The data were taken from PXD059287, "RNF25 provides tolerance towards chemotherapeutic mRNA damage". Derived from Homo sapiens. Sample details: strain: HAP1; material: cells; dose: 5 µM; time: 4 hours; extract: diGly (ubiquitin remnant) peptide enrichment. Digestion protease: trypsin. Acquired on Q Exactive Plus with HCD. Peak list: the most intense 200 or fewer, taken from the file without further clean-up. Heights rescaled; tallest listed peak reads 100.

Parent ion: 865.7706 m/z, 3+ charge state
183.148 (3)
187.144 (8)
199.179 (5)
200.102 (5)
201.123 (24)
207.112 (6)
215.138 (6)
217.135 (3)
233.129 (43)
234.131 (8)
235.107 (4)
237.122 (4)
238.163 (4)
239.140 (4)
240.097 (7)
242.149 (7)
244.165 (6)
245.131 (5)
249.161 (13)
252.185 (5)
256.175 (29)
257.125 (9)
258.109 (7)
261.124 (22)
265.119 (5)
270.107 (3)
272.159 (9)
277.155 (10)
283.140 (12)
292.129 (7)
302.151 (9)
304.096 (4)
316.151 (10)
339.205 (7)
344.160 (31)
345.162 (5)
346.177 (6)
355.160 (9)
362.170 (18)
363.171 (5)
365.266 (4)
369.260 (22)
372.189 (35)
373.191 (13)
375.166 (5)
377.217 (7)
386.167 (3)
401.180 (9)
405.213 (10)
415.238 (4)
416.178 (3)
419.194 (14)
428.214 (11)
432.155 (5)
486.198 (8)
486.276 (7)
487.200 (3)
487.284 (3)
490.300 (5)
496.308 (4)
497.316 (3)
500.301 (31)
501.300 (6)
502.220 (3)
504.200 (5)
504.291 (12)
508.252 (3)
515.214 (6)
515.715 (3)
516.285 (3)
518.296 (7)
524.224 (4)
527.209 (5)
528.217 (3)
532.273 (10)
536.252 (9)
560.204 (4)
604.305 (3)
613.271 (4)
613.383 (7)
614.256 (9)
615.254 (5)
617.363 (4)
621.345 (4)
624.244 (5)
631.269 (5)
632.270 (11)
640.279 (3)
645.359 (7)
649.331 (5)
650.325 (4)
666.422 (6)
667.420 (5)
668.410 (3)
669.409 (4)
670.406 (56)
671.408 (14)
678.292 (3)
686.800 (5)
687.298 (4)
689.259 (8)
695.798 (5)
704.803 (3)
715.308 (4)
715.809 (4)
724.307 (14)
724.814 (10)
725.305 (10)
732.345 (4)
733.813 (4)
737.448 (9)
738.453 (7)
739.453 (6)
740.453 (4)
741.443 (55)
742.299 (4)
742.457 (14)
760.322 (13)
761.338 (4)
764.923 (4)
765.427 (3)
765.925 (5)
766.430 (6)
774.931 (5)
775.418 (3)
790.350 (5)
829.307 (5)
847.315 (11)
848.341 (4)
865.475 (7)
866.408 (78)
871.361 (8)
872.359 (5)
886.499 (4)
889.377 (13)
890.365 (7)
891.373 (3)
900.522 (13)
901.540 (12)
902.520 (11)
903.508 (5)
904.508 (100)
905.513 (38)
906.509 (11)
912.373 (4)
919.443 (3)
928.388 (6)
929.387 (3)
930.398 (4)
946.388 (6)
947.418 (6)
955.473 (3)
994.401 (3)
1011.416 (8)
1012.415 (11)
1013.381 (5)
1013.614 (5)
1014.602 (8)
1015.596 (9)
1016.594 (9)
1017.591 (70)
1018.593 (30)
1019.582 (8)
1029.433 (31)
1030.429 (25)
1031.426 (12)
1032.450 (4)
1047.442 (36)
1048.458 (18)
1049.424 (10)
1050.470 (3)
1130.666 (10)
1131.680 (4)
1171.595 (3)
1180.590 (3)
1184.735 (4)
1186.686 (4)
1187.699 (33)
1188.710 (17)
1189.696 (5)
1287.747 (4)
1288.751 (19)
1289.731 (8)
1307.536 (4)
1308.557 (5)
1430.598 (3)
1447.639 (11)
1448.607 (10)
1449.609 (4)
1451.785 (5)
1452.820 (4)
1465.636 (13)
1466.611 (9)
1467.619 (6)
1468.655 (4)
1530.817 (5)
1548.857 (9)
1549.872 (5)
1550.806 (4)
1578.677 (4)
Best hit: TVDGMQQEGTPYTGILYAGIMLTK(+8)
How sure: very strong, 99%
Alternative assignments: none close
Molecular formula: C108[13C]6H183N25[15N]2O37S2
Theoretical neutral mass: 2594.2852 Da
Precursor mass error: +1.9 ppm
Share of listed intensity explained: 60%
Bonds covered: 18 of 23
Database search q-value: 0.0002
Protein match: Trifunctional purine biosynthetic protein adenosine-3 (GART, P22102)
Species: Homo sapiens
Order taken from the database: T1-V2, G4-Q6, P11-Y12, T23-K24
Peaks accounted for:
- 187.144: internal-LT-CO
- 201.123: b2
- 207.112: internal-YA-CO
- 215.138: internal-LT
- 217.135: internal-IM-CO
- 233.129: internal-PY-CO
- 234.131: internal-PY-CO M+1
- 235.107: internal-YA
- 237.122: internal-YT-CO
- 238.163: y2-H2O
- 240.097: internal-QE-H2O
- 242.149: internal-AGI
- 245.131: internal-IM
- 249.161: internal-LY-CO
- 256.175: y2
- 257.125: internal-QQ
- 258.109: internal-QE
- 261.124: internal-PY
- 265.119: internal-YT
- 272.159: internal-TGI
- 277.155: internal-LY
- 292.129: internal-YAG
- 304.096: internal-DGM
- 316.151: b3
- 344.160: internal-TPY-H2O
- 345.162: internal-TPY-H2O M+1
- 346.177: internal-MLT
- 355.160: b4-H2O
- 362.170: internal-TPY
- 363.171: internal-TPY M+1
- 369.260: y3
- 373.191: internal-AGIM
- 386.167: internal-QQE
- 405.213: internal-LYAG
- 415.238: internal-GIML
- 416.178: internal-QEGT
- 419.194: internal-GTPY
- 432.155: internal-DGMQ
- 486.198: b5-H2O
- 487.200: b5-H2O M+1
- 500.301: y4
- 501.300: y4 M+1
- 532.273: internal-PYTGI
- 613.383: y5
- 614.256: b6-H2O
- 615.254: b6-H2O M+1
- 632.270: b6
- 645.359: internal-PYTGIL
- 670.406: y6
- 671.408: y6 M+1
- 741.443: y7
- 760.322: b7
- 765.925: y14-H2O 2+
- 766.430: y14-NH3 2+
- 774.931: y14 2+
- 871.361: b8-H2O
- 872.359: b8-H2O M+1
- 886.499: y8-H2O
- 889.377: b8
- 904.508: y8
- 905.513: y8 M+1
- 906.509: y8 M+2
- 928.388: b9-H2O
- 929.387: b9-H2O M+1
- 930.398: b9-H2O M+2
- 946.388: b9
- 1017.591: y9
- 1018.593: y9 M+1
- 1029.433: b10-H2O
- 1030.429: b10-H2O M+1
- 1031.426: b10-H2O M+2
- 1047.442: b10
- 1130.666: y10
- 1187.699: y11
- 1188.710: y11 M+1
- 1288.751: y12
- 1448.607: b14-NH3
- 1449.609: b14-NH3 M+1
- 1465.636: b14
- 1548.857: y14
- 1549.872: y14 M+1